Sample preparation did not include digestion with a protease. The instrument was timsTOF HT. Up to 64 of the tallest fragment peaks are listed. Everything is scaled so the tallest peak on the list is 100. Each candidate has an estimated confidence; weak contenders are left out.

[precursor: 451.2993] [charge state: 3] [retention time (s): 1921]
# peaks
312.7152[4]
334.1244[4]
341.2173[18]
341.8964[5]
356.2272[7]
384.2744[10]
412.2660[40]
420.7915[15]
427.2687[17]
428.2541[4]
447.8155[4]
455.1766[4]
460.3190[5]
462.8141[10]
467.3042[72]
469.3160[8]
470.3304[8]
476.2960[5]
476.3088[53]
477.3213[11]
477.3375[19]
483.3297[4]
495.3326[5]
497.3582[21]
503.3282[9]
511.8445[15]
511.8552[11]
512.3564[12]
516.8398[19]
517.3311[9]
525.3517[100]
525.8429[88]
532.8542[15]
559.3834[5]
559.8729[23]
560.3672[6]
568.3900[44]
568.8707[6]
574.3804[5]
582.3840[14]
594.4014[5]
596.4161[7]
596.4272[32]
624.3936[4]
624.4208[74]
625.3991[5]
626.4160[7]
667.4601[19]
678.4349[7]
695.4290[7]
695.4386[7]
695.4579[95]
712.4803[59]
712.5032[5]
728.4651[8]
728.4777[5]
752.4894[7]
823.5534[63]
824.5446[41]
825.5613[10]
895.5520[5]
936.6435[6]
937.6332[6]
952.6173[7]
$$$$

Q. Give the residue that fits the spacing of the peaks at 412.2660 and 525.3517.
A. gap=113.0857; residue=leucine or isoleucine (L/I); residue mass=113.0841

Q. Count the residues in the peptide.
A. Residue count: 13.

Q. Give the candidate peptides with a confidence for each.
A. RLAAIVAKQVLLG
Match probability: 0.99

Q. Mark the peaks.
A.
* 728.4651 = y7
* 412.2660 = b4
* 525.3517 = b5
* 624.4208 = b6
* 312.7152 = b6^2+
* 695.4579 = b7
* 823.5534 = b8
* 476.3088 = b9^2+
* 525.8429 = b10^2+
* 582.3840 = b11^2+
* 356.2272 = y7-NH3^2+
* 678.4349 = b7-NH3
* 467.3042 = b9-H2O^2+
* 516.8398 = b10-H2O^2+
* 517.3311 = b10-NH3^2+
* 384.2744 = a4
* 497.3582 = a5
* 596.4272 = a6
* 667.4601 = a7
* 341.2173 = internal QVL
* 427.2687 = internal VAKQ
* 469.3160 = internal KQVL

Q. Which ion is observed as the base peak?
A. m/z: 525.3517 | Ion: b5 | Description: the first 5 residues (RLAAI), charge 1+

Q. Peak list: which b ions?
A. b4, b5, b6, b7, b8, b9, b10 and b11.